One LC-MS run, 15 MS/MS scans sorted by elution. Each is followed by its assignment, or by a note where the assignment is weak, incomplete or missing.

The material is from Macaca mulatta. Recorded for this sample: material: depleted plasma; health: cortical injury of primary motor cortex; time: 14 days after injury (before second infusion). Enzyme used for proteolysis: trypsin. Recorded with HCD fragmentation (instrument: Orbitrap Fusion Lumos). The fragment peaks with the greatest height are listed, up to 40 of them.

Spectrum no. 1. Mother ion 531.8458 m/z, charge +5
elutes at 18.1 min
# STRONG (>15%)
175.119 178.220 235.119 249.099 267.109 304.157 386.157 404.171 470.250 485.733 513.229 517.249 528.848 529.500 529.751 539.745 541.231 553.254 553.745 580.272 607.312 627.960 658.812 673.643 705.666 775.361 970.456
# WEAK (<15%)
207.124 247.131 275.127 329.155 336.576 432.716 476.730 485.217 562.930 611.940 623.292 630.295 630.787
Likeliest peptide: HEHHPHGHHPHAHHPHEHGTHR, 90%
Fragment annotation:
175.12 y1
470.25 y4
607.31 y5
304.16 y5++
970.46 y8
485.73 y8++
775.36 y13++
517.25 y13+++
562.93 y14+++
705.67 y18+++
267.11 b2
404.17 b3
541.23 b4
485.22 b8++
553.75 b9++
476.73 y8-H2O++
249.10 b2-H2O
386.16 b3-H2O
207.12 int HP-CO
235.12 int HP
247.13 int HH-CO
275.13 int HH
580.27 int PHAHH

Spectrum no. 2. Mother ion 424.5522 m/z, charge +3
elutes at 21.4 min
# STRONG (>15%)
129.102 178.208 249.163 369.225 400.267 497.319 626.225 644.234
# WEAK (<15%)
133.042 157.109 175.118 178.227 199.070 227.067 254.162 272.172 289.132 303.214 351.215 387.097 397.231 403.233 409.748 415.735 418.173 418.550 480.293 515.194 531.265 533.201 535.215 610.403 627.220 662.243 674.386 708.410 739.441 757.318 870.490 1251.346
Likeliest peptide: LRNLIEPEQC(cam), 70%
Fragment annotation:
533.20 y4
662.24 y5
497.32 b4
249.16 b4++
610.40 b5
739.44 b6
515.19 y4-H2O
644.23 y5-H2O
757.32 y6-H2O
480.29 b4-NH3
409.75 b7-H2O++
418.55 parent-H2O+++
133.04 C(cam) immonium

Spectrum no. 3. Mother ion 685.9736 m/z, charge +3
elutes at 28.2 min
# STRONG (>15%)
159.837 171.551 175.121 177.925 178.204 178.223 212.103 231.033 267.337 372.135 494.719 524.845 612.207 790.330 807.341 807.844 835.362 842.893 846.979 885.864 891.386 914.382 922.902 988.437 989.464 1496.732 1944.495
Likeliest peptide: PNC(cam)PLDKENPTQEDQDR, 90%
Fragment annotation:
175.12 y1
790.33 y6
891.39 y7
988.44 y8
494.72 y8++
842.89 y14++
922.90 y15++
212.10 b2
372.14 b3
914.38 y15-NH3++

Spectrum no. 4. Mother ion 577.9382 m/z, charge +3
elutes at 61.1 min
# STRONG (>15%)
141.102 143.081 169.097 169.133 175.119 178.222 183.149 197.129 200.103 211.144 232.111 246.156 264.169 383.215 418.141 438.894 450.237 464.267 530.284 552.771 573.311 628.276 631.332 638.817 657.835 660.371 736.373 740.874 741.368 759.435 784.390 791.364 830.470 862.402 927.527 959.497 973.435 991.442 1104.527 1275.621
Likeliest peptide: C(cam)S(-h2o)TSPLLEAC(cam)TFHRA, 30% / C(cam)STS(-h2o)PLLEAC(cam)TFHRA, 30% / C(cam)ST(-h2o)SPLLEAC(cam)TFHRA, 30%
Fragment annotation for the leading candidate:
246.16 y2
383.22 y3
530.28 y4
631.33 y5
791.36 y6
862.40 y7
991.44 y8
1104.53 y9
552.77 y9++
657.84 y11++
418.14 b4
628.28 b6
741.37 b7
973.44 y8-H2O
183.15 int PL-CO
211.14 int PL

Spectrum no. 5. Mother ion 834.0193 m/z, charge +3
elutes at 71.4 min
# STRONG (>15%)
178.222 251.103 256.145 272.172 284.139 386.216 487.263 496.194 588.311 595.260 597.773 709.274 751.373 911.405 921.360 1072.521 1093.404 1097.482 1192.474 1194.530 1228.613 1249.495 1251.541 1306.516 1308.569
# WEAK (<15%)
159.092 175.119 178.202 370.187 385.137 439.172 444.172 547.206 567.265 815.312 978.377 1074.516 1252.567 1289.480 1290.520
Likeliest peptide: NYC(cam)RN(deam)PDGDVGGPWC(cam)YTTNPR, 75% / N(deam)YC(cam)RNPDGDVGGPWC(cam)YTTNPR, 25%
Fragment annotation for the leading candidate:
175.12 y1
272.17 y2
386.22 y3
487.26 y4
588.31 y5
751.37 y6
911.41 y7
1097.48 y8
1194.53 y9
597.77 y9++
1308.57 y11
709.27 b5
921.36 b7
978.38 b8
1093.40 b9
547.21 b9++
1192.47 b10
1249.50 b11
1306.52 b12
1289.48 b12-NH3
256.15 int PW-CO
284.14 int PW
385.14 int N(deam)PDG
444.17 int PWC(cam)
159.09 W immonium

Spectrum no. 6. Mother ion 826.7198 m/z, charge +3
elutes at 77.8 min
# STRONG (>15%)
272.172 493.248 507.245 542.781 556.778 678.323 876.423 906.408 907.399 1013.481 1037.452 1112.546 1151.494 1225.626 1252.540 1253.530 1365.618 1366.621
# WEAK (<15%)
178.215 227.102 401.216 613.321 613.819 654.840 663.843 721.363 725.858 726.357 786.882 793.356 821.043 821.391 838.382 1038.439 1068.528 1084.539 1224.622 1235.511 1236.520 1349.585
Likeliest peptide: DQTIRFDHVITN(deam)MNNNYEPR, 85% / DQTIRFDHVITNMNN(deam)NYEPR, 5%
Fragment annotation for the leading candidate:
272.17 y2
401.22 y3
678.32 y5
906.41 y7
1037.45 y8
1253.53 y10
1366.62 y11
876.42 b7
1013.48 b8
507.25 b8++
1112.55 b9
556.78 b9++
1225.63 b10
613.32 b10++
663.84 b11++
721.36 b12++
786.88 b13++
1235.51 y10-H2O
1349.59 y11-NH3
793.36 y13-NH3++
654.84 b11-H2O++
821.04 parent-NH3+++
227.10 int EP
613.82 b10++ iso1
1236.52 y10-H2O iso1

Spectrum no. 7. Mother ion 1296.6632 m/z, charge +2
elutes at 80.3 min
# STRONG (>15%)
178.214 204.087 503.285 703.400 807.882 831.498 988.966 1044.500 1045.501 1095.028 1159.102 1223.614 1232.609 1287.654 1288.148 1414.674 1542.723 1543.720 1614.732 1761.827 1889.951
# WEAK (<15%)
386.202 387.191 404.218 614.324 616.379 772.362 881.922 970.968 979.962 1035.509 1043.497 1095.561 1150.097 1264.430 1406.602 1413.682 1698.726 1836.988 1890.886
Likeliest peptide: NLRTEHYEEQ(deam)IEAFKSIVQEK, 60% / NLRTEHYEEQIEAFKSIVQEK with an M+1 precursor, 30%
Fragment annotation for the leading candidate:
404.22 y3
503.29 y4
616.38 y5
703.40 y6
831.50 y7
614.32 b5
1043.50 b8
1414.67 b11
1543.72 b12
772.36 b12++
1614.73 b13
807.88 b13++
1761.83 b14
1889.95 b15
988.97 b16++
1045.50 b17++
1095.03 b18++
1159.10 b19++
1223.61 b20++
386.20 y3-H2O
387.19 y3-NH3
979.96 b16-H2O++
1150.10 b19-H2O++
1287.65 parent-H2O++
1288.15 parent-NH3++
1044.50 b8 iso1

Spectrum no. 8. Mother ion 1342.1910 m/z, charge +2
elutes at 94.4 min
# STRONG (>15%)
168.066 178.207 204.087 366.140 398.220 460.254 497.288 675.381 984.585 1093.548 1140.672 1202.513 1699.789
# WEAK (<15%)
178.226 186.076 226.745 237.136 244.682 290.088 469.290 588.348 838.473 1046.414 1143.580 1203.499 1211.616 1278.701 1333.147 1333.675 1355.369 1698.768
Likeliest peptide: FLHVPDTFEGHFDGVPVISKGQQK with an M+1 precursor, 90%
Fragment annotation:
460.25 y4
588.35 y5
675.38 y6
984.59 y9
1140.67 y11
1093.55 y20++
1211.62 y22++
398.22 b3
497.29 b4
469.29 a4
237.14 int HV

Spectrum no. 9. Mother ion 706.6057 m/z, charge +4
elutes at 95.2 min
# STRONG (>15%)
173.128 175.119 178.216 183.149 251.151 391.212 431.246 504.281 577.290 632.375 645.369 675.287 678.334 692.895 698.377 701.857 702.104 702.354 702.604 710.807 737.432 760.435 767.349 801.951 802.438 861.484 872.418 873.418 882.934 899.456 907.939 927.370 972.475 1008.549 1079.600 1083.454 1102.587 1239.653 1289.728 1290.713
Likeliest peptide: KGDTFSC(cam)MVGHEALPLAFTQKTIDR with an M+1 precursor, 99%
Fragment annotation:
175.12 y1
504.28 y4
632.38 y5
760.44 y6
861.48 y7
431.25 y7++
1008.55 y8
1079.60 y9
1289.73 y11
645.37 y11++
737.43 y13++
801.95 y14++
927.37 b8
675.29 b12++
710.81 b13++
767.35 b14++
872.42 b16++
907.94 b17++
972.48 b18-H2O++
701.86 parent-H2O++++
702.10 parent-NH3++++
702.35 parent-NH3++++ iso1
702.60 parent-NH3++++ iso2

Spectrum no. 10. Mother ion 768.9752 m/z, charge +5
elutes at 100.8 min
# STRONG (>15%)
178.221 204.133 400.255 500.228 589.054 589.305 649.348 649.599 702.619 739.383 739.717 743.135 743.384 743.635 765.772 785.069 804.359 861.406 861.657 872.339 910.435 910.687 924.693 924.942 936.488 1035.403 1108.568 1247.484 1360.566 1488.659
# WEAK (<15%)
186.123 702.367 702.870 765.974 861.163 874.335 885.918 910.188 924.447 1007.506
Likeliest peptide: C(pyrocam)SLRPC(cam)DYPDIKHGGLYYESMRRPYFPVPVGK, 35%
Fragment annotation:
204.13 y2
400.26 y4
1108.57 y19++
739.38 y19+++
785.07 y20+++
500.23 b4
872.34 b7
1035.40 b8
1247.48 b10
1360.57 b11
1488.66 b12
186.12 y2-H2O
804.36 b13-H2O++
739.72 y19+++ iso1

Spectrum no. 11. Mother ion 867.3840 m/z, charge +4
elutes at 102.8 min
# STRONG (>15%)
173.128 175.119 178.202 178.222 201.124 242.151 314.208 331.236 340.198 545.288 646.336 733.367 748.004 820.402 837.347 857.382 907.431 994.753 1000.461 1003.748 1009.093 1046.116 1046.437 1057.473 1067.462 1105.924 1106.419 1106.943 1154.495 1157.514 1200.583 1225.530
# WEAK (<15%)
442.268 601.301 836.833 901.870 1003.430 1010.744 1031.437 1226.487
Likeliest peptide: SLLQPNKFGGTIC(cam)SGDVWDQASC(cam)SSSTPC(cam)IR + a calcium ion in place of two protons (+37.947 Da) (site open), 90%
Fragment annotation:
175.12 y1
545.29 y4
646.34 y5
733.37 y6
820.40 y7
907.43 y8
1067.46 y9
1154.50 y10
1225.53 y11
1105.92 y19++
1009.09 y27+++
201.12 b2
314.21 b3
442.27 b4
857.38 b16++
1057.47 b19++
173.13 a2
242.15 int LQ
340.20 int PNK
1106.42 y19++ iso1

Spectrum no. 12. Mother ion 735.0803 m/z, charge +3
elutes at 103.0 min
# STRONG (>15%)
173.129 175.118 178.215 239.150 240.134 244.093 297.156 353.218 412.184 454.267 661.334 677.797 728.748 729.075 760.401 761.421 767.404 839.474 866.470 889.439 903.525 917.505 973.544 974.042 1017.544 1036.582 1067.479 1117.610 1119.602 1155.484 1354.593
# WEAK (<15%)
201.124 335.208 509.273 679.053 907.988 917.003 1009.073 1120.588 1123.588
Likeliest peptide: QKLTPLYELVKEVPC(cam)ASVK with an M+1 precursor, 90%
Fragment annotation:
661.33 y6
760.40 y7
889.44 y8
1017.54 y9
509.27 y9++
866.47 y15++
917.00 y16++
973.54 b8
907.99 y16-H2O++
239.15 b2-H2O
240.13 b2-NH3
353.22 b3-NH3
454.27 b4-NH3
728.75 parent-H2O+++
729.08 parent-NH3+++
917.51 y16++ iso1

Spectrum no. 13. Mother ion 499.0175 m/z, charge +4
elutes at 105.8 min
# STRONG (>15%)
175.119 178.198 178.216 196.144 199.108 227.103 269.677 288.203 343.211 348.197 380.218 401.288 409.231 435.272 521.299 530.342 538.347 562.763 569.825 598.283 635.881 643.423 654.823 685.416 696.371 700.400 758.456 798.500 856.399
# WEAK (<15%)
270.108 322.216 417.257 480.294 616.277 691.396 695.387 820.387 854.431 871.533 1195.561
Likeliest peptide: QLVRTD(-h2o)C(cam)PGDALFHLLR, 50% / QLVRT(-h2o)DC(cam)PGDALFHLLR, 35%
Fragment annotation for the leading candidate:
175.12 y1
288.20 y2
401.29 y3
538.35 y4
269.68 y4++
685.42 y5
343.21 y5++
798.50 y6
435.27 y7++
521.30 y9++
569.83 y10++
380.22 y10+++
695.39 b6
348.20 b6++
562.76 b10++
1195.56 b11
598.28 b11++
654.82 b12++
480.29 b4-NH3
270.11 int PGD

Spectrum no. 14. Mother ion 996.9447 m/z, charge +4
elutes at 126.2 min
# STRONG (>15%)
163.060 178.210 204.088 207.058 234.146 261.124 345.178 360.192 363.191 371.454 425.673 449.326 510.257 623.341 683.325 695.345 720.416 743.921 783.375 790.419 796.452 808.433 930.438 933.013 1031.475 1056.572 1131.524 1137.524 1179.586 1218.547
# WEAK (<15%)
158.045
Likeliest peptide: DKADC(cam)VQTLLLDQQHM(ox)FGSSVTDC(cam)SSNFC(cam)LFESK with an M+1 precursor, 85%
Fragment annotation:
234.15 y2
363.19 y3
510.26 y4
623.34 y5
783.38 y6
930.44 y7
1131.52 y9
1218.55 y10
1031.48 b9
345.18 y3-H2O
1137.52 b20-NH3++

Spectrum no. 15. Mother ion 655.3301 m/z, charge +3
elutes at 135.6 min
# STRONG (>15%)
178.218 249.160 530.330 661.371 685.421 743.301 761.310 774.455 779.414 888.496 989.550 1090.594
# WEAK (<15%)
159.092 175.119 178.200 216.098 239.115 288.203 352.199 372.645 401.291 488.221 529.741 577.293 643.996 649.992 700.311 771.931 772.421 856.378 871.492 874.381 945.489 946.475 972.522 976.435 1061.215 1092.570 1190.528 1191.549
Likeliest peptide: NN(deam)KDSNSLTTNIMEILR, 40% / N(deam)NKDSNSLTTNIMEILR, 40% / NNKDSN(deam)SLTTNIMEILR, 15%
Fragment annotation for the leading candidate:
175.12 y1
288.20 y2
401.29 y3
530.33 y4
661.37 y5
774.46 y6
888.50 y7
989.55 y8
1090.59 y9
761.31 b7
874.38 b8
488.22 b9++
1190.53 b11
972.52 y8-NH3
743.30 b7-H2O
372.65 b7-NH3++
856.38 b8-H2O
529.74 b10-H2O++
216.10 int TN